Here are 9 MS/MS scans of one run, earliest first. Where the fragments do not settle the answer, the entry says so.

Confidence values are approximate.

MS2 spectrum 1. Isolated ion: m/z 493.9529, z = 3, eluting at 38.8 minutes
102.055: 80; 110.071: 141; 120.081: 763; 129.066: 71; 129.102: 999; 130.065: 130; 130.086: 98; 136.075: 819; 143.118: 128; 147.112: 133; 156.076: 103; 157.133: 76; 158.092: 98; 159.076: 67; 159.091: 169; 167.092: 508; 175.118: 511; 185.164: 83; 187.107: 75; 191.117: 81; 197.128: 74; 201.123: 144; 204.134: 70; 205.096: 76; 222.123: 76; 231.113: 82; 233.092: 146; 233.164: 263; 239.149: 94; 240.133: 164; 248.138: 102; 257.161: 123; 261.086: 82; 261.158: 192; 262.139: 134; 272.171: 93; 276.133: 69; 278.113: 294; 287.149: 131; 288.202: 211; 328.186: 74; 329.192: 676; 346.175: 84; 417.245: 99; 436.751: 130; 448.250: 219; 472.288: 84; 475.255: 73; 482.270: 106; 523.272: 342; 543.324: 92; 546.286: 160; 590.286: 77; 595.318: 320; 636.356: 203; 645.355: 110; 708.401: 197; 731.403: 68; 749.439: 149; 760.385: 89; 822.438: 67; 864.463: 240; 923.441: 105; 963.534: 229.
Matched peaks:
mz,ion
110.071,Imm-H
120.081,b2-H2O++
158.092,y1-NH3
175.118,y1
239.149,b2-H2O
240.133,b2-NH3
257.161,b2
262.139,y4++
328.186,int IVD
329.192,y3
475.255,int FIVD
482.270,y8++
523.272,y4
636.356,y5
731.403,b6
749.439,y6
864.463,y7
963.534,y8
Hits:
- KQFIVDIIH[Carbamidomethyl]PGR 0.90
Precursor error: +0.7 ppm | Neutral mass: 1478.837 Da

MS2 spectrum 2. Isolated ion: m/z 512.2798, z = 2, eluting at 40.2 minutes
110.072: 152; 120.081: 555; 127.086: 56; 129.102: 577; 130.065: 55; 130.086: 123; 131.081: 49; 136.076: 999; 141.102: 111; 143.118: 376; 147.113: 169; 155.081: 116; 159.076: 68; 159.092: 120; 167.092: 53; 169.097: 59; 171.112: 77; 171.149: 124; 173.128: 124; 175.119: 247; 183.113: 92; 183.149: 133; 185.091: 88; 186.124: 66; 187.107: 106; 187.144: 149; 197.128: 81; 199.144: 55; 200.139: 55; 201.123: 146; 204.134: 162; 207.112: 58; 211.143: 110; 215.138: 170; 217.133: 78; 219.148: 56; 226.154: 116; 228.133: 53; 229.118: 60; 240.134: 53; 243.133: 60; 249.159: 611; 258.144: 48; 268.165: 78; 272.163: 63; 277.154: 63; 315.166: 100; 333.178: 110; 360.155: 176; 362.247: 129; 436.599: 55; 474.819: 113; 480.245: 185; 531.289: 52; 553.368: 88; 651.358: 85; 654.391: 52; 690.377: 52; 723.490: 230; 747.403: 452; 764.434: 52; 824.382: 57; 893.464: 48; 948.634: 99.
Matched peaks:
mz,ion
120.081,Imm-F
129.102,y1-H2O
130.086,y1-NH3
136.076,Imm-Y
147.113,y1
249.159,a2
268.165,int IGP
277.154,b2
315.166,y2-H2O
333.178,y2
480.245,y3
690.377,y5
747.403,y6
Hits:
- YIGPIFE[Carbamidomethyl]K 0.75
Neutral mass: 1022.545 Da

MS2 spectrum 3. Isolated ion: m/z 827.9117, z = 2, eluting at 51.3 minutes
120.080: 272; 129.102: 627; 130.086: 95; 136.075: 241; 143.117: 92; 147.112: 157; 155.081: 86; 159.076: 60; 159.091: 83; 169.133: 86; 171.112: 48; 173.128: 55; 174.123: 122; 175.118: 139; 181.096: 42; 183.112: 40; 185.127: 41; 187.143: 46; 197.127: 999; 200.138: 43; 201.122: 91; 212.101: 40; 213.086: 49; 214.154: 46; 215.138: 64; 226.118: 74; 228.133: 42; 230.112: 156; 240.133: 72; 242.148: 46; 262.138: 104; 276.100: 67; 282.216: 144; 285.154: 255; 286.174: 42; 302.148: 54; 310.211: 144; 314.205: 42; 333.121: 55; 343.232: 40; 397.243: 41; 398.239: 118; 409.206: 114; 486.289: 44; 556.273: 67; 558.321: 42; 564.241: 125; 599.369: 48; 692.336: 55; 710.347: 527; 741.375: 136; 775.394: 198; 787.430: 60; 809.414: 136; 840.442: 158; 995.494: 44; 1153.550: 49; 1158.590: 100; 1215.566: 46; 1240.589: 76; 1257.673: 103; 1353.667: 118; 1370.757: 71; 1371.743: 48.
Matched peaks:
mz,ion
120.080,Imm-F
129.102,y1-H2O
130.086,y1-NH3
143.117,a1
147.112,y1
171.112,b1
212.101,int GTA-H2O
230.112,int GTA
262.138,y2
302.148,b2
409.206,y3
556.273,y4
564.241,int PGFFD
692.336,y6-H2O
710.347,y6
809.414,y7
1153.550,y11
1240.589,y12
1353.667,y13
Hits:
- [Carbamidomethyl]-LMLSGTADVPGFFDK 0.85
Precursor error: +1.0 ppm | Neutral mass: 1653.809 Da

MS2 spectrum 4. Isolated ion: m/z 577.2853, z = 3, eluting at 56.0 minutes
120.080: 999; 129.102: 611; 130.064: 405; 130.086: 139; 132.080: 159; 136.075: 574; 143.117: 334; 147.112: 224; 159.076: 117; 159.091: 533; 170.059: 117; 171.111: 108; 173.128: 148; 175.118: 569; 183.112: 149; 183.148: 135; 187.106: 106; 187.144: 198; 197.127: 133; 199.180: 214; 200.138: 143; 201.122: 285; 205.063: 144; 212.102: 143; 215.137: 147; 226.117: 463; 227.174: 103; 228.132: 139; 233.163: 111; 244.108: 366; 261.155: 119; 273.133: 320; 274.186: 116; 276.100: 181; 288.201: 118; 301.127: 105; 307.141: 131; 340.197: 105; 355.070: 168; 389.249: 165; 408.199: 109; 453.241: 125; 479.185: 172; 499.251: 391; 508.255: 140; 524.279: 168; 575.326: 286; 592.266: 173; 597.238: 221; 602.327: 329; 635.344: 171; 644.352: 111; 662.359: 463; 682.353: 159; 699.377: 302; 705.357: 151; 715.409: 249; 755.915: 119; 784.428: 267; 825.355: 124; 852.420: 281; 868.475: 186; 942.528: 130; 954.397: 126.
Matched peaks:
mz,ion
159.091,Imm-W
175.118,y1
201.122,a2
288.201,y2
389.249,y3
575.326,y4
597.238,b5
602.327,y10++
644.352,y5-H2O
662.359,y5
825.355,b7
954.397,b8
Hits:
- LDHC[Carbamidomethyl]AIDELSWTIR with an M+1 precursor 0.99
Neutral mass: 1728.834 Da (M+1 peak)

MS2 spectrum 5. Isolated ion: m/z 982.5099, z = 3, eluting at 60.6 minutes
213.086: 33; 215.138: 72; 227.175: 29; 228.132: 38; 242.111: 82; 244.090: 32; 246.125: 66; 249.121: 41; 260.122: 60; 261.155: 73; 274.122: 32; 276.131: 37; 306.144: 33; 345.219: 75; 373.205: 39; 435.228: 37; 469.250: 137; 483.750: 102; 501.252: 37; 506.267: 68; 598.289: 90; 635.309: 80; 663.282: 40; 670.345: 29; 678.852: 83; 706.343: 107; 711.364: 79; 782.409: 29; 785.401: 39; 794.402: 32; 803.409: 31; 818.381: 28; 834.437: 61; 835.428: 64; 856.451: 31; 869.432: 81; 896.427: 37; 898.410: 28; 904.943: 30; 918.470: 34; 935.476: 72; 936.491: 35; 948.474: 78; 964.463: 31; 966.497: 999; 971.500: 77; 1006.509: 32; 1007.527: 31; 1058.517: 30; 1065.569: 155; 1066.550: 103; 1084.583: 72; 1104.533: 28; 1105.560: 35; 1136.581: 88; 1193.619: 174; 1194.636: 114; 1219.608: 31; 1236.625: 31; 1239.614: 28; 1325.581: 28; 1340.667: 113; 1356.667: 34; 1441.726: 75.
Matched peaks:
mz,ion
228.132,int GAV
242.111,b3-H2O
244.090,int AGD
249.121,int FT
260.122,b3
261.155,y3
276.131,int FGA
306.144,int TFG
373.205,b4
435.228,y9++
469.250,y5
483.750,y10++
598.289,y6
635.309,int PSAIEH
670.345,b14-NH3++
678.852,b14++
711.364,y7
782.409,y8
794.402,b16-NH3++
869.432,y9
896.427,b18-NH3++
904.943,b18++
948.474,y10-H2O
966.497,y10
971.500,b10
1065.569,y11
1084.583,b11
1136.581,y12
1193.619,y13
1340.667,y14
1441.726,y15
Hits:
- TTGLQAGDKVLSNAFTFGAVPSAIEHAGGK with an M+1 precursor 0.98
Neutral mass: 2944.508 Da (M+1 peak)

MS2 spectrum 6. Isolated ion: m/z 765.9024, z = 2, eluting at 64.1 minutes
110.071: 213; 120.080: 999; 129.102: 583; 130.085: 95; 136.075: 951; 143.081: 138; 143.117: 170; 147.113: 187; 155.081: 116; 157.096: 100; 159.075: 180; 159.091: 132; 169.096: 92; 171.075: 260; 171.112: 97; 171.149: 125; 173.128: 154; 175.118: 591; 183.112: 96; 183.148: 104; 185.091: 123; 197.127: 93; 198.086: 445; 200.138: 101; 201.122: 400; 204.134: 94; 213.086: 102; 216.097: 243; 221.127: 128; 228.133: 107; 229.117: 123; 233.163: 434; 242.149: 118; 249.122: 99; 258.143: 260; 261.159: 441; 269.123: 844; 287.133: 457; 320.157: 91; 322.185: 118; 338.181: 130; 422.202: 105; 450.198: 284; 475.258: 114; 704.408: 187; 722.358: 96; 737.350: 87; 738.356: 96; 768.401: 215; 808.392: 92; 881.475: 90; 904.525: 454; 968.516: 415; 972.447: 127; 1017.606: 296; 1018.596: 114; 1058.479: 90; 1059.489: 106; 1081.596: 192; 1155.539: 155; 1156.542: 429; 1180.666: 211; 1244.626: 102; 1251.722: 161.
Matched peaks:
mz,ion
136.075,Imm-Y
175.118,y1
198.086,b2-H2O
216.097,b2
269.123,b3-H2O
287.133,b3
422.202,a4
450.198,b4
704.408,y6-CH4SO
768.401,y6
881.475,y7
904.525,y8-CH4SO
968.516,y8
1017.606,y9-CH4SO
1081.596,y9
1180.666,y10-CH4SO
Hits:
- [Carbamidomethyl]-GTAYISIAM[Oxidation]YVIR 0.70
Neutral mass: 1529.790 Da

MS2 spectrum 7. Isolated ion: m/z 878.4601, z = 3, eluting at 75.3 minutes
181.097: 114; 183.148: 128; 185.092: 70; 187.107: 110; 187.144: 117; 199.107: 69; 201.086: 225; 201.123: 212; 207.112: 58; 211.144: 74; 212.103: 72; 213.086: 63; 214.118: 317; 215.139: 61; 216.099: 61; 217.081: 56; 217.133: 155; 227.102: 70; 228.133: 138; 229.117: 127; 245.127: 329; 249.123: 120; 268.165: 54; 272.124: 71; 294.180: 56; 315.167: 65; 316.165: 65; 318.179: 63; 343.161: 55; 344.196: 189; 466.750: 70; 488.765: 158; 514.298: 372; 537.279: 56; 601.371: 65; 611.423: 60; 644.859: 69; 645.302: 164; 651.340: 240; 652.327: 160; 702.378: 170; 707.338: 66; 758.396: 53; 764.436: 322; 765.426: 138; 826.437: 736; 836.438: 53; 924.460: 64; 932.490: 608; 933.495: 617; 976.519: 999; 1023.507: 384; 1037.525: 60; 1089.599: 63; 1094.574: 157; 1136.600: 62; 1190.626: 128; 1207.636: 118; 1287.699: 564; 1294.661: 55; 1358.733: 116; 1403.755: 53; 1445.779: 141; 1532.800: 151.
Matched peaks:
mz,ion
214.118,b3
272.124,int AAE
315.167,a4
343.161,b4
344.196,int PFV
488.765,y8++
514.298,y4
645.302,int PFVWD
758.396,y14-NH3++
764.436,y6
976.519,y8
1089.599,y9
1136.600,y20-H2O++
1287.699,y11
1358.733,y12
1445.779,y13
1532.800,y14
Hits:
- AAAEPFVWDLSSAPTLPDLHPLER with an M+1 precursor 0.90
Neutral mass: 2632.358 Da (M+1 peak)

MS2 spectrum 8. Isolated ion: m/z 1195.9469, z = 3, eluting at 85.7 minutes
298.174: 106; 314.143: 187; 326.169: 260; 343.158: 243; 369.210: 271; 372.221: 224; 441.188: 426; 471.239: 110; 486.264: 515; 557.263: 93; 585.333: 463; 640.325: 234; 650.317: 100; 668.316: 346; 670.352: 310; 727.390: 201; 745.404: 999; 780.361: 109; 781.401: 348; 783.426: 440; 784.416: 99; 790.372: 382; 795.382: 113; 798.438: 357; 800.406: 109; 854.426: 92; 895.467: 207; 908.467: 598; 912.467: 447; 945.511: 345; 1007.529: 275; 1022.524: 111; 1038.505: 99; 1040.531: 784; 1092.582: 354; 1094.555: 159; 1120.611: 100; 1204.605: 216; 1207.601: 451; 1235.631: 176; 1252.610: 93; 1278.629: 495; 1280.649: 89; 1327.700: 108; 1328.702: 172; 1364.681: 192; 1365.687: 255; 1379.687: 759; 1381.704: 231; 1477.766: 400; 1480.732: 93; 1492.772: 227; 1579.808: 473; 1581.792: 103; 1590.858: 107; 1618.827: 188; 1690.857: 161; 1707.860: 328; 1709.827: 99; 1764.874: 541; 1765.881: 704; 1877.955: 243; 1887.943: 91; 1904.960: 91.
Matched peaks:
mz,ion
298.174,y3-NH3
314.143,b4
326.169,int PDI
343.158,int IDGG
372.221,y4
471.239,int DLLE
486.264,y5
557.263,b6
585.333,y6
670.352,b7
781.401,y15-H2O++
783.426,b8
798.438,y8
854.426,b17++
912.467,b9
945.511,y9
1022.524,b10-H2O
1038.505,b22-NH3++
1040.531,b10
1092.582,y10
1094.555,b23-H2O++
1207.601,y11
1252.610,b12
1278.629,y12
1365.687,b13
1379.687,y13
1480.732,b14
1492.772,y14
1579.808,y15
1690.857,y17-NH3
1707.860,b17
1764.874,y18
1765.881,y18 isotope
1877.955,b19
Hits:
- GANAKDLLEQPDIDGGLIGGASLTADFFNVVNGAPK with an M+1 precursor 0.99
Neutral mass: 3584.819 Da (M+1 peak)

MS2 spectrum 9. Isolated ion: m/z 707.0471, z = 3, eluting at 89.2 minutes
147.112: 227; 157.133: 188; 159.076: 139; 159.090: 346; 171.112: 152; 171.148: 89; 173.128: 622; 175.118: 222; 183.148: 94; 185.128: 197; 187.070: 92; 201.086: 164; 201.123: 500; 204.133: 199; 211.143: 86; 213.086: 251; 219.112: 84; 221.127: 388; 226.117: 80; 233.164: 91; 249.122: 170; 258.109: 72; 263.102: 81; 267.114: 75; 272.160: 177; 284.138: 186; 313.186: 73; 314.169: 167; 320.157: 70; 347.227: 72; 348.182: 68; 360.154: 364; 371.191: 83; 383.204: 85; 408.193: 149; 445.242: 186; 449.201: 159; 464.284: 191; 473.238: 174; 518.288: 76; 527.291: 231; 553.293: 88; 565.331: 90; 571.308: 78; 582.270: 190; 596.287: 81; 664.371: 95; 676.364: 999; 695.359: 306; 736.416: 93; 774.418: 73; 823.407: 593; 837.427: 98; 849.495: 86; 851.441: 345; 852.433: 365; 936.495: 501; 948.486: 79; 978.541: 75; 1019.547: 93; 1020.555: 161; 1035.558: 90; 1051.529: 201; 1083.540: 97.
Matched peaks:
mz,ion
147.112,y1
204.133,y2
226.117,int PAG
360.154,int PDF
408.193,int M[Oxidation]FI
464.284,y4
473.238,int FIPD
582.270,b6
596.287,int PC[Carbamidomethyl]PAGL
676.364,y6
695.359,b7
823.407,b8
936.495,b9
1019.547,y9-CH4SO
1020.555,y9-CH4SO isotope
1035.558,b10
1083.540,y9
Hits:
- VPC[Carbamidomethyl]PAGLQLVM[Oxidation]FIPDFIGK with an M+1 precursor 0.99
Neutral mass: 2118.119 Da (M+1 peak)

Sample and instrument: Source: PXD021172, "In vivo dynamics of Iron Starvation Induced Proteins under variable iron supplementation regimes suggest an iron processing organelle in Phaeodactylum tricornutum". Organism(s): Phaeodactylum tricornutum. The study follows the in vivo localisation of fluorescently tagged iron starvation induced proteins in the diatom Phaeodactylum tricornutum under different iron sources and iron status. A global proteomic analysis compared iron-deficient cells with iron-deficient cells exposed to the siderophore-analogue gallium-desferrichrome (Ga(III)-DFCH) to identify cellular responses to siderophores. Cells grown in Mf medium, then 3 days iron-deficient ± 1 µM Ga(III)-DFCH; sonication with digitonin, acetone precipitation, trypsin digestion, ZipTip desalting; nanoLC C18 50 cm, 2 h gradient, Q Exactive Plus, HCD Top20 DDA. Experimental condition: material: cells. Protein digestion was performed with trypsin. The data come from Q Exactive Plus.